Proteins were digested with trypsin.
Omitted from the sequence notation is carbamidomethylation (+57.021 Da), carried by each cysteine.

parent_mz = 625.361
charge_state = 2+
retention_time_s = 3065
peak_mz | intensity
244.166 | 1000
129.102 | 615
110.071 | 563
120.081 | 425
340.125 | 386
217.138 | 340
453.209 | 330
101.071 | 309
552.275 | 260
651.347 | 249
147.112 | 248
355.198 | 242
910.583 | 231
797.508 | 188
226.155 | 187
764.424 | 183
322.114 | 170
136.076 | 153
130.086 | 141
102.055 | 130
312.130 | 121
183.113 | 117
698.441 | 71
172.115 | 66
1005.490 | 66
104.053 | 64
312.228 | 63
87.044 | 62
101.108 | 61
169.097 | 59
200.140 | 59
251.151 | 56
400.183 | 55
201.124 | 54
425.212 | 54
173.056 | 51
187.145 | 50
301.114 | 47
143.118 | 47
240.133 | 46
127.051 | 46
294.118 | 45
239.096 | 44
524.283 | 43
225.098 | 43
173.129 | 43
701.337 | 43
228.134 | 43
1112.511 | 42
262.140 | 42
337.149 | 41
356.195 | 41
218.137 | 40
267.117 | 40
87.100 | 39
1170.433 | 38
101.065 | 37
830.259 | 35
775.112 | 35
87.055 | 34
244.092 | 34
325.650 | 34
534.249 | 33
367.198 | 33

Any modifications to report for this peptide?
Yes, this peptide carries deamidation on N1.

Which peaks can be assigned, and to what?
imm(K) 101.108
imm(E) 102.055
imm(H) 110.071
y1-H2O 129.102
y1-NH3 130.086
y1 147.112
internal SH 225.098
y2-H2O 226.155
y2 244.166
internal HL 251.151
a3 312.130
internal LVV 312.228
b3-H2O 322.114
b3 340.125
y3-H2O 355.198
a4 425.212
b4 453.209
a5 524.283
b5 552.275
b6 651.347
y6 698.441
b7 764.424
y7 797.508
y8 910.583

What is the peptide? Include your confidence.
N(+0.98)SHLVVLIEPK, probability 0.98

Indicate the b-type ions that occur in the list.
b3, b4, b5, b6 and b7.

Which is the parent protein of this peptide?
Neuraminyllactose-binding hemagglutinin (BB406_06005, A0A2A6YJI0, Helicobacter pylori), residues 56 to 66 (shared; other genes: 4).